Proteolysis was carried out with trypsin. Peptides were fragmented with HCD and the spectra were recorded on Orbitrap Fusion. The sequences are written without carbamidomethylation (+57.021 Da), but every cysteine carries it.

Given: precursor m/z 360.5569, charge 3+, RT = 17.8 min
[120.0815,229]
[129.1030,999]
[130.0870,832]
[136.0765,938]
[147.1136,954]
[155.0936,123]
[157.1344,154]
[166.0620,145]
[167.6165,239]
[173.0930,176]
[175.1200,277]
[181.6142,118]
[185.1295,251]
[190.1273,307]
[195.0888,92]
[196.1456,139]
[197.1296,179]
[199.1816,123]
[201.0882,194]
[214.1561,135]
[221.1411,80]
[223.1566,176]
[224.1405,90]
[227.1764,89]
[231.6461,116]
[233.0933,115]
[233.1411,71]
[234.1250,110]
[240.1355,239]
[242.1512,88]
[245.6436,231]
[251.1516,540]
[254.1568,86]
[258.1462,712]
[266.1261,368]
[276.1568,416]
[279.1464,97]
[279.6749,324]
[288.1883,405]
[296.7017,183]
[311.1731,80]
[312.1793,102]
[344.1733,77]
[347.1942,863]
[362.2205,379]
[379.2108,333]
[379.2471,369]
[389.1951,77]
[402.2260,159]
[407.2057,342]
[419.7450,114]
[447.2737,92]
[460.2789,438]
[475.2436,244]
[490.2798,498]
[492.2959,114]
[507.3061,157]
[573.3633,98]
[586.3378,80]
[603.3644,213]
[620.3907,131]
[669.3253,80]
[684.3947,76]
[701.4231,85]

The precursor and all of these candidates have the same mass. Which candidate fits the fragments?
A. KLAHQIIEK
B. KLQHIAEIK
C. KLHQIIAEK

Answer: C, KLHQIIAEK.

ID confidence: 99%
Annotated peaks: 129.1030 is y1-H2O; 130.0870 is y1-NH3; 147.1136 is y1; 157.1344 is int(IA-CO); 173.0930 is int(AE-CO); 181.6142 is b3-NH3²⁺; 185.1295 is int(IA); 190.1273 is b3²⁺; 199.1816 is int(II-CO); 201.0882 is int(AE); 214.1561 is int(QI-CO); 223.1566 is int(LH-CO); 227.1764 is int(II); 242.1512 is int(QI); 245.6436 is b4-NH3²⁺; 251.1516 is int(LH); 254.1568 is b4²⁺; 258.1462 is y2-H2O; 266.1261 is int(HQ); 276.1568 is y2; 347.1942 is y3; 362.2205 is b3-NH3; 379.2108 is int(LHQ); 379.2471 is b3; 419.7450 is y7²⁺; 460.2789 is y4; 490.2798 is b4-NH3; 492.2959 is int(LHQI); 507.3061 is b4; 573.3633 is y5; 603.3644 is b5-NH3; 620.3907 is b5; 684.3947 is y6-NH3; 701.4231 is y6